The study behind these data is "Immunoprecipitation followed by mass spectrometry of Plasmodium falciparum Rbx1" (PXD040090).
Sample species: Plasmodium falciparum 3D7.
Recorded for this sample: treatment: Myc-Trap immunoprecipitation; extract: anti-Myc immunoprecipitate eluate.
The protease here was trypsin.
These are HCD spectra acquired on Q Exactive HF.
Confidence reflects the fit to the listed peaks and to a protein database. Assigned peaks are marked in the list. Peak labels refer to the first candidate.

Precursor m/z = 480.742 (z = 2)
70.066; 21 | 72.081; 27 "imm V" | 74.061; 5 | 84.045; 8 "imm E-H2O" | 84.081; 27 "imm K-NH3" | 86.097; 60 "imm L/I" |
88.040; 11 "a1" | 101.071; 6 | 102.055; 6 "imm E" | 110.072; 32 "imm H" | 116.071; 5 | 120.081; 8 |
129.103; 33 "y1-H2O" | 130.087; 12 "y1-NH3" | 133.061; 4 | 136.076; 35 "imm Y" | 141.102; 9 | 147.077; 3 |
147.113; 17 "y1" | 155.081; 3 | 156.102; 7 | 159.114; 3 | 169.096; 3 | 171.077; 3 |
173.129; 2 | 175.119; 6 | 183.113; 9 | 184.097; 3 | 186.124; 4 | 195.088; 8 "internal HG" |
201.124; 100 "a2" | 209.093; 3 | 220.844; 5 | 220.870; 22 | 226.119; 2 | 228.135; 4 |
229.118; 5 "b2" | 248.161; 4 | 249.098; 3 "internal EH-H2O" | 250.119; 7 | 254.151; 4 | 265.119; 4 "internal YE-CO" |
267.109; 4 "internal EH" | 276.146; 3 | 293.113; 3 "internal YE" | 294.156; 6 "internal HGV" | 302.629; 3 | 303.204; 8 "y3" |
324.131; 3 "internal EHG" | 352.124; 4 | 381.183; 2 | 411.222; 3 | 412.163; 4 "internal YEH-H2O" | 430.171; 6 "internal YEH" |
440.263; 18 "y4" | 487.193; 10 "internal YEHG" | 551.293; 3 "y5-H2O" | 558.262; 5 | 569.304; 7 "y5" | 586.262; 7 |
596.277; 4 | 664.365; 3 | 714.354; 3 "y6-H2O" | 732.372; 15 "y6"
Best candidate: DIYEHGVK [firm, 99%]
Modifications: none
Chemical formula: C43H65N11O14
Theoretical neutral mass: 959.4712 Da
Explained intensity: 71%
Cleavages seen: 5 of 7
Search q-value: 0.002
Observed mass: 959.469 Da